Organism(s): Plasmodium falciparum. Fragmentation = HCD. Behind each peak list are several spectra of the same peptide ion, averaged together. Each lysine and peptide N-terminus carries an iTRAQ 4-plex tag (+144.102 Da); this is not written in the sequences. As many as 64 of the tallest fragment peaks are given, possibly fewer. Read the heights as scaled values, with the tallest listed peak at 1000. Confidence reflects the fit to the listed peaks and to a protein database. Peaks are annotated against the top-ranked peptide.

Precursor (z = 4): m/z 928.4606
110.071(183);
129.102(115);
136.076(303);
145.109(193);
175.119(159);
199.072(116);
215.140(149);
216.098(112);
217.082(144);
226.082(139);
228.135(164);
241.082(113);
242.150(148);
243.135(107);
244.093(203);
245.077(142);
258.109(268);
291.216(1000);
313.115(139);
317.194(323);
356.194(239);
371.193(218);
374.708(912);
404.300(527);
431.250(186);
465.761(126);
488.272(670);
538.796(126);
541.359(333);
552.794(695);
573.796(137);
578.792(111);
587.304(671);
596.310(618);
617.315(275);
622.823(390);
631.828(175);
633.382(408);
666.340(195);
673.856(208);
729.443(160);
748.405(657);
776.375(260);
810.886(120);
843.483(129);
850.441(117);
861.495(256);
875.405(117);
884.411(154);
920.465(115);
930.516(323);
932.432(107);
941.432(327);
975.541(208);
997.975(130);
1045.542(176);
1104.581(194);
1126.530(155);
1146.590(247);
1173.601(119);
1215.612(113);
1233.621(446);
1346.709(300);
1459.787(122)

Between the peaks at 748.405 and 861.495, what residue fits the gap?
Observed 113.090, residue mass 113.084, matched to leucine or isoleucine (L/I).

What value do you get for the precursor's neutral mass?
3709.813 Da, the result of (m/z minus 1.00728) times 4.

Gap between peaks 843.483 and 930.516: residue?
Taking the difference yields 87.033, in agreement with serine (S), residue mass 87.032.

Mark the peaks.
291.216 -> y1 +K; 404.300 -> y2 +L; 541.359 -> y3 +H; 729.443 -> y5 +TS; 843.483 -> y6 +N; 930.516 -> y7 +S; 465.761 -> y7++; 1045.542 -> y8 +D; 1146.590 -> y9 +T; 573.796 -> y9++; 1233.621 -> y10 +S; 617.315 -> y10++; 1346.709 -> y11 +L; 673.856 -> y11++; 1459.787 -> y12 +I; 633.382 -> b3 +KTD; 317.194 -> b3++; 748.405 -> b4 +D; 374.708 -> b4++; 861.495 -> b5 +I; 431.250 -> b5++; 975.541 -> b6 +N; 488.272 -> b6++; 1104.581 -> b7 +E; 552.794 -> b7++; 596.310 -> b8++ +S; 631.828 -> b9++ +A; 776.375 -> b12++ +SSD; 884.411 -> b14++ +SE; 941.432 -> b15++ +N; 997.975 -> b16++ +I; 1126.530 -> b18++ +QE; 1215.612 -> y10-H2O; 850.441 -> y14-NH3++; 1173.601 -> b8-H2O; 587.304 -> b8-H2O++; 622.823 -> b9-H2O++; 666.340 -> b10-H2O++; 810.886 -> b13-H2O++; 875.405 -> b14-H2O++; 932.432 -> b15-H2O++; 199.072 -> int(TD-H2O); 215.140 -> int(EI-CO); 216.098 -> int(NT); 217.082 -> int(TD); 226.082 -> int(NE-H2O); 228.135 -> int(IN); 242.150 -> int(IQ); 243.135 -> int(EI); 244.093 -> int(NE); 258.109 -> int(QE); 356.194 -> int(NIQ); 371.193 -> int(IQE); 110.071 -> imm H; 145.109 -> tag ion

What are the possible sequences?
KTDDINESASSDSENIQEILSTDSNTSHLK - 99%